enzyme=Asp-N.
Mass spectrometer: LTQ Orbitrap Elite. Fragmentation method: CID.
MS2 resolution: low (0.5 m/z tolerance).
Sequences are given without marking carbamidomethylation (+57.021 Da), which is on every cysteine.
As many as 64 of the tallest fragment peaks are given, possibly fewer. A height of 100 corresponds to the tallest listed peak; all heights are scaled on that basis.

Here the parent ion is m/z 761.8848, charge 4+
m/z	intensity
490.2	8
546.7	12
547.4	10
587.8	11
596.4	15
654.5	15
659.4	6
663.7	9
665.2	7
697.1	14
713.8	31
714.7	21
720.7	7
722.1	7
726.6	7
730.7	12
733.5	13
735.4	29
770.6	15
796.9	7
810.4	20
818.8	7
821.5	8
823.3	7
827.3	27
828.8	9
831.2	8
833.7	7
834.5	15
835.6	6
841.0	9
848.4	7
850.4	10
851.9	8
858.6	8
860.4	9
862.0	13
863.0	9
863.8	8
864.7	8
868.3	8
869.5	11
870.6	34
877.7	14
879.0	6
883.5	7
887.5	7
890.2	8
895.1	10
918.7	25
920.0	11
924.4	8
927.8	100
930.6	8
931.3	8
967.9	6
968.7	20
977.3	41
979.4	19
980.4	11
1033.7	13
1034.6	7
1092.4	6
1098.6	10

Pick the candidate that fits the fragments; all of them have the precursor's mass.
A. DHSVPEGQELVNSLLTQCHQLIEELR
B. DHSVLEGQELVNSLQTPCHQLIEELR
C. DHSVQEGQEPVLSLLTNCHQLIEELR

Choice A (DHSVPEGQELVNSLLTQCHQLIEELR). Series b and y, matched ions: 24 for A, 12 for B and 10 for C.

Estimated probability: 0.99
Peak annotations:
  927.8 y15 2+
  977.3 y16 2+ or y25 3+
  870.6 y14 2+
  713.8 y11 2+
  827.3 y13 2+
  979.4 b9
  596.4 b11 2+
  770.6 y12 2+
  697.1 b13 2+
  1033.7 y17 2+
  980.4 b9 13C
  850.4 b8
  860.4 b16 2+
  924.4 b17 2+
  490.2 b9 2+
  722.1 b7
  883.5 y7-NH3
  665.2 b6
  1092.4 b10
  659.4 y5